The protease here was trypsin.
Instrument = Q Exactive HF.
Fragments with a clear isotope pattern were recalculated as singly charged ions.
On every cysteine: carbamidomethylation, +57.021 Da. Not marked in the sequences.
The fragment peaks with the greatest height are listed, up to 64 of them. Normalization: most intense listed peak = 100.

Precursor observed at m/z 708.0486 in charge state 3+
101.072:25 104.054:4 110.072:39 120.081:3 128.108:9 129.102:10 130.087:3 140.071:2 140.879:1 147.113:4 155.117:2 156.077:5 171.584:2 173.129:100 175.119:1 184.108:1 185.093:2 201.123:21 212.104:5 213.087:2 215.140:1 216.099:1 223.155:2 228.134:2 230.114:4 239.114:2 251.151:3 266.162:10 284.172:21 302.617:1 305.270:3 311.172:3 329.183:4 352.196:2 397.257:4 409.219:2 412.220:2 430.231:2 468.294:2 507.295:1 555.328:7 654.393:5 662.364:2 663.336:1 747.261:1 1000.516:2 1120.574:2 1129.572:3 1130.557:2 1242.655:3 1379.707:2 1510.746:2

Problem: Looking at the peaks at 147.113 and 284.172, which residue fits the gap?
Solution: A difference of 137.059 is observed; it matches histidine (H), residue mass 137.059.

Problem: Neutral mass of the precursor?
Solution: Subtract 1.00728 from the m/z and multiply the result by 3: 2121.124 Da.

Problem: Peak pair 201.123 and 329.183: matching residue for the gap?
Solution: Difference 128.060, in line with glutamine (Q) (residue mass 128.059).

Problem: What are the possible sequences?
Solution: TVQTVLTHLENTMVSAIHK (99%)

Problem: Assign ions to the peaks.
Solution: y_1 at 147.113, y_2 at 284.172, y_3 at 397.257, y_4 at 468.294, y_5 at 555.328, y_6 at 654.393, y_9 at 1000.516, y_10 at 1129.572, y_11 at 1242.655, y_12 at 1379.707, b_2 at 201.123, b_3 at 329.183, b_4 at 430.231, y_1-H2O at 129.102, y_1-NH3 at 130.087, y_2-H2O at 266.162, b_3-H2O at 311.172, b_4-H2O at 412.220, a_2 at 173.129, internal QT-H2O at 212.104, internal LT at 215.140, internal NT at 216.099, internal HL-CO at 223.155, internal VQ at 228.134, internal QT at 230.114, internal TH at 239.114, internal HL at 251.151, internal SAIH at 409.219, immonium Q at 101.072, immonium M at 104.054, immonium H at 110.072

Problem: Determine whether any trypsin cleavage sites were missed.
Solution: There are none.